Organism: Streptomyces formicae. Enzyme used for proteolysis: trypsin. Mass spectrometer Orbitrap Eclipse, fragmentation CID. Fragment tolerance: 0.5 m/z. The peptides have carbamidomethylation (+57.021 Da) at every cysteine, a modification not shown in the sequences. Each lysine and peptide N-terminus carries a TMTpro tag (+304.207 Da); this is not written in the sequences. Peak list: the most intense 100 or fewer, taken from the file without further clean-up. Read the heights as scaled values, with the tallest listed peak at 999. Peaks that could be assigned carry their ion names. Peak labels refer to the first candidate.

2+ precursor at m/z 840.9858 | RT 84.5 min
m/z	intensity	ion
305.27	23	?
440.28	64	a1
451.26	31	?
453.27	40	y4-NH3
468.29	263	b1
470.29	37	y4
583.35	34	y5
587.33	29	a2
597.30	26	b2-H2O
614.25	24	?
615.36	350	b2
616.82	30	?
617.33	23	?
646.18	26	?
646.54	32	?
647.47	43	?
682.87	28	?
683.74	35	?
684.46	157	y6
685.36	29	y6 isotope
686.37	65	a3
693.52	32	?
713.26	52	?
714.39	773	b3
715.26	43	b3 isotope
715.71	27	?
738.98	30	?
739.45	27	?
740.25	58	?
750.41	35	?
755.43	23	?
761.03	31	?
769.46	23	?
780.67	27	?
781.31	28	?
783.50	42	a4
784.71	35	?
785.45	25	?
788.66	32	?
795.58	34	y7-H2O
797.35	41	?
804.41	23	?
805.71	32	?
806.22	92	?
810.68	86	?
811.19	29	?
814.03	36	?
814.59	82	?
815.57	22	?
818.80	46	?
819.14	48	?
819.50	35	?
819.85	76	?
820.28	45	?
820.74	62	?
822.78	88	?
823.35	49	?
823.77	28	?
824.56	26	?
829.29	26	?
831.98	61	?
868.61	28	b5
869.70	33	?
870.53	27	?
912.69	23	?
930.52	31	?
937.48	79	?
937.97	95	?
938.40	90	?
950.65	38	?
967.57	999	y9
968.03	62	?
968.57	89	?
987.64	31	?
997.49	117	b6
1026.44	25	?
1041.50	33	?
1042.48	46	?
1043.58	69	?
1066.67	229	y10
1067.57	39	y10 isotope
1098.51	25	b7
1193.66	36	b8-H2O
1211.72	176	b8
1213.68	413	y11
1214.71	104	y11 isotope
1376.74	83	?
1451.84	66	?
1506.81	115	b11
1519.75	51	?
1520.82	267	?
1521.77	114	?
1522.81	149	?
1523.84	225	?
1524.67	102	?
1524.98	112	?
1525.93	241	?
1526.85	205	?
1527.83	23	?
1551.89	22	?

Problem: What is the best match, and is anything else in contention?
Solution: YFVPGETLPVVR
Assignment confidence: confident

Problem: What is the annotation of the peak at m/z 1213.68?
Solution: mz=1213.68; ion=y11; description=the last 11 residues (FVPGETLPVVR), charge 1+

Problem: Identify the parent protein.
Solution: Glutamine-dependent NAD(+) synthetase (nadE, A0A291Q706), residues 140 to 151.